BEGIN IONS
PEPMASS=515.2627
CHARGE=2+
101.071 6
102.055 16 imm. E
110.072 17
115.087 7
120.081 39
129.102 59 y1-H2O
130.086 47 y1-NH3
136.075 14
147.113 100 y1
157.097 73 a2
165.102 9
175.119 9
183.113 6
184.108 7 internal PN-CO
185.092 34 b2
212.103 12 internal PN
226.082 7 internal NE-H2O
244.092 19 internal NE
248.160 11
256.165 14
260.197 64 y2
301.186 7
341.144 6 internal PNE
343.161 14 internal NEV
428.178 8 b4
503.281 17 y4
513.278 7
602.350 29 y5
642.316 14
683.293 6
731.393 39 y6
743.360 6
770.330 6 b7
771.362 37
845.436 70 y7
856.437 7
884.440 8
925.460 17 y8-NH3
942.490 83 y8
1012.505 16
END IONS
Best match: SPNEVNEIK
Match confidence: 99%
Modified residues: none
Chemical formula: C43H72N12O17
Bond coverage: 7 of 8
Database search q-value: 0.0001
Measured neutral mass: 1028.511 Da
Stretches of unproven order: N6-E7

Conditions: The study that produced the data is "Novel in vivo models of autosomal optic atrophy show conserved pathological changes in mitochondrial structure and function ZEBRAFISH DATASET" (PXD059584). The biological material was derived from Danio rerio. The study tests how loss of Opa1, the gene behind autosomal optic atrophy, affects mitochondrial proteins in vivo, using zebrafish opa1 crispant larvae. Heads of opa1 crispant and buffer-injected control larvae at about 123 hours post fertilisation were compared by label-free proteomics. Experimental condition: material: larval heads. Cleavage enzyme: trypsin. Data were collected on Q Exactive. The peak lists were processed by MaxQuant, which moves fragments of known charge to their 1+ m/z.